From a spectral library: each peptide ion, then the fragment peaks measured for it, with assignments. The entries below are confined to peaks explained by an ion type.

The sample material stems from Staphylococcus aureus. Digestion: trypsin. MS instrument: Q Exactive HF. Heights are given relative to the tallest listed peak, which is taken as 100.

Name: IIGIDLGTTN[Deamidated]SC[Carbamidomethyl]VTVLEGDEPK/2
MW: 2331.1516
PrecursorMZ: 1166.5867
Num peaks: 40
171.113 24 internal-IG
173.129 8 internal-VT-CO
183.113 7 internal-VT-H2O
199.181 100 a2
201.124 30 internal-VT
217.082 13 internal-TN[Deamidated]
226.155 19 y2-H2O
227.176 63 b2
229.119 21 internal-ID
244.166 84 y2
284.197 91 b3
286.104 13 internal-TN[Deamidated]S-H2O
286.140 64 internal-GID
304.114 6 internal-TN[Deamidated]S
342.202 16 internal-IDL
355.198 37 y3-H2O
373.209 11 y3
399.224 83 internal-IGID
470.225 7 y4-H2O
484.314 20 a5
488.236 8 y4
494.298 13 b5-H2O
512.309 36 b5
527.245 6 y5-H2O
545.257 75 y5
674.297 56 y6
787.383 84 y7
886.459 25 y8
987.501 53 y9
1086.571 16 b11
1246.600 20 b12
1333.630 41 y12
1430.651 7 y13-H2O
1448.663 40 y13
1549.713 31 y14
1650.764 20 y15
1689.760 10 y16-H2O
1707.783 45 y16
1820.872 15 y17
1935.889 12 y18
ID confidence: near certain, 99%

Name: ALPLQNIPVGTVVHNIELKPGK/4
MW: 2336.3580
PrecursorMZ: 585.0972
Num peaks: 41
185.129 12 b2
186.124 5 y2-H2O
204.134 20 y2
240.134 13 internal-VGT-H2O
254.150 7 internal-PVG
258.145 5 internal-VGT
282.181 4 b3
283.176 9 y3-H2O
301.187 100 y3
325.187 5 internal-NIP
339.168 5 internal-NIE-H2O
339.203 41 internal-PLQ
351.178 4 internal-VHN
355.197 8 internal-PVGT
356.193 10 internal-LQN
357.176 9 internal-NIE
357.215 3 internal-VGTV
365.194 5 internal-HNI
429.282 12 y4
453.245 65 internal-PLQN
464.261 3 internal-VHNI
470.260 5 internal-NIEL
494.235 9 internal-HNIE
518.301 10 y9²⁺
542.366 7 y5
553.334 7 internal-PVGTVV
566.329 34 internal-PLQNI
620.339 5 b6-NH3
637.366 10 b6
671.409 8 y6
687.399 5 y13-H2O²⁺
696.404 17 y13²⁺
745.938 7 y14²⁺
784.493 8 y7
785.959 5 y15-NH3²⁺
794.465 21 y15²⁺
898.535 15 y8
1035.594 22 y9
1134.663 9 y10
1391.802 4 y13
1587.919 4 y15
ID confidence: near certain, 99%